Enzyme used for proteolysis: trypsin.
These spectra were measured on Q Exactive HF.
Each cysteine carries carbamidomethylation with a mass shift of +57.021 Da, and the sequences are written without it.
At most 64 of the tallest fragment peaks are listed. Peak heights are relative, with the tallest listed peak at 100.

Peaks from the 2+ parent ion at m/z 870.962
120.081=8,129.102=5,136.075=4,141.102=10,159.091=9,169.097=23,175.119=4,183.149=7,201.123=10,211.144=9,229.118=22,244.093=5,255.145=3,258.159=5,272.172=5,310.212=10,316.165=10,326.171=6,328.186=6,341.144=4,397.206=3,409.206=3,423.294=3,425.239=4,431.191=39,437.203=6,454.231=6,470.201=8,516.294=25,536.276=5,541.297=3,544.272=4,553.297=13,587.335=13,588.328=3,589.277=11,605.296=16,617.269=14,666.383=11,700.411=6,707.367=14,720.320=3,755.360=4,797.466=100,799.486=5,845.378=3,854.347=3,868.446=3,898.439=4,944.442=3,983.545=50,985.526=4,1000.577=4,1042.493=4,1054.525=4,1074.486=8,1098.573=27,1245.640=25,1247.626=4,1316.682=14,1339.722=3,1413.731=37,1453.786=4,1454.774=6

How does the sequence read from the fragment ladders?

The precursor has m/z 870.962 and charge 2+, which gives a neutral mass of 1739.909 Da.

y series, C-terminal residue first, counted from water plus a proton (19.018):
y1 175.119: +156.101 = R
y2 272.172: +97.053 = P
y4 516.294: +244.122 = a gap, perhaps F + P, or L/I + M
y5 587.335: +71.041 = A
y6 700.411: +113.076 = L/I
y7 797.466: +97.055 = P
y8 983.545: +186.079 = W
y9 1098.573: +115.028 = D
y10 1245.640: +147.067 = F
y11 1316.682: +71.042 = A
y12 1413.731: +97.049 = P
Gap between the last y ion and the whole peptide (MH+): 327.19 = a gap that this step does not resolve

b series, N-terminal end first, starting from the mass of a proton (1.007):
b2 229.118: +228.111 = a gap, perhaps D + L/I, or E + V, or M + P
b3 328.186: +99.068 = V
b4 425.239: +97.053 = P
b? 944.442: +519.203 = a gap that this step does not resolve

Reading, N- to C-terminus: [228.111 Da]VPAFDWPLA[244.122 Da]PR (unresolved stretches are given as masses). L is written for L/I.

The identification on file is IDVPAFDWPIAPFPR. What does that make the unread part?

ID accounts for the 228.111 gap (calc. 228.111).
PF accounts for the 244.122 gap (calc. 244.121).
The peptide's calculated mass is 1739.904 Da.

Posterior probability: 0.99
Ions assigned: y_1+ +R = 175.119 | y_2+ +P = 272.172 | y_4+ +PF = 516.294 | y_5+ +A = 587.335 | y_6+ +I = 700.411 | y_7+ +P = 797.466 | y_8+ +W = 983.545 | y_9+ +D = 1098.573 | y_10+ +F = 1245.640 | y_11+ +A = 1316.682 | y_12+ +P = 1413.731 | y_12++ = 707.367 | b_2+ +ID = 229.118 | b_3+ +V = 328.186 | b_4+ +P = 425.239 | b_8+ = 944.442 | y_2-NH3+ = 255.145 | a_2+ = 201.123 | PA-CO internal = 141.102 | PA internal = 169.097 | PI-CO internal = 183.149 | PI internal = 211.144 | PAF internal = 316.165 | PAFD internal = 431.191 | PAFDW internal = 617.269 | immonium F = 120.081 | immonium W = 159.091